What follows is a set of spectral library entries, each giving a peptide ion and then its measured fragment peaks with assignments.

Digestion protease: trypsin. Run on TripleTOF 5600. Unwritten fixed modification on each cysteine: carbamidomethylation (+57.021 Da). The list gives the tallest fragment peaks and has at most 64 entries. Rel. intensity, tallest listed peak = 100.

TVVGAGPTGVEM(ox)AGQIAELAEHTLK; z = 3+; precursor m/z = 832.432
- 173.126 <33> "a(2)"
- 201.124 <29> "b(2)"
- 239.115 <10> "internal-HT"
- 300.188 <14> "b(3)"
- 311.169 <12>
- 339.205 <16> "b(4)-18"
- 343.187 <10>
- 357.207 <16> "b(4)"
- 368.193 <14>
- 410.235 <20> "b(5)-18"
- 428.251 <31> "b(5)"
- 457.271 <11> "a(6)"
- 467.259 <23> "b(6)-18"
- 480.297 <10> "y(4)-18"
- 485.270 <18> "b(6)"
- 498.303 <23> "y(4)"
- 524.264 <11>
- 529.251 <13>
- 540.272 <13>
- 618.283 <10>
- 627.344 <19> "y(5)"
- 665.377 <10> "b(8)-18"
- 669.336 <11>
- 671.343 <17>
- 698.370 <14> "y(6)"
- 732.696 <25> "y(22)^3+"
- 733.051 <18>
- 765.726 <56> "y(23)^3+"
- 770.363 <12>
- 776.389 <10>
- 811.458 <19> "y(7)"
- 826.754 <10> "precursor-17^3+"
- 830.122 <10>
- 878.448 <17> "y(16)^2+"
- 906.951 <16> "y(17)^2+"
- 907.470 <12>
- 915.442 <15>
- 940.507 <18> "y(8)"
- 961.467 <12>
- 982.443 <12>
- 1003.041 <11>
- 1006.010 <63> "y(19)^2+"
- 1006.038 <15>
- 1011.515 <16>
- 1011.566 <31> "y(9)"
- 1034.489 <16>
- 1034.525 <54> "y(20)^2+"
- 1070.017 <16> "y(21)^2+"
- 1070.066 <20>
- 1070.541 <18>
- 1098.526 <23>
- 1098.552 <29> "y(22)^2+"
- 1099.082 <21>
- 1148.095 <31> "y(23)^2+"
- 1148.583 <27> "y(23)^2+ M+1"
- 1298.606 <11>
- 1309.700 <15> "y(12)"
- 1380.754 <13> "y(13)"
- 1645.833 <25>
- 1656.840 <18> "y(15)"
- 2050.037 <20> "y(20)-18"
- 2068.090 <100> "y(20)"
- 2166.086 <17>
- 2352.184 <20>
Probability: 0.99

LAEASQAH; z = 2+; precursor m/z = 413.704
- 110.068 <89> "H immonium"
- 129.104 <33>
- 155.079 <33>
- 156.075 <100> "y(1)"
- 157.129 <55> "a(2)"
- 185.124 <33> "b(2)"
- 201.087 <33> "internal-AE"
- 227.112 <33> "y(2)"
- 240.176 <36>
- 314.167 <22> "b(3)"
- 338.148 <47> "y(3)-17"
- 355.193 <22>
- 455.241 <22>
- 462.244 <33>
- 503.294 <22>
- 513.242 <99> "y(5)"
- 558.249 <22>
- 578.254 <22>
- 624.284 <44> "y(6)-18"
- 642.278 <45> "y(6)"
- 642.321 <36>
- 643.307 <33>
- 713.308 <33> "y(7)"
- 713.345 <44>
- 826.064 <22>
Probability: 0.99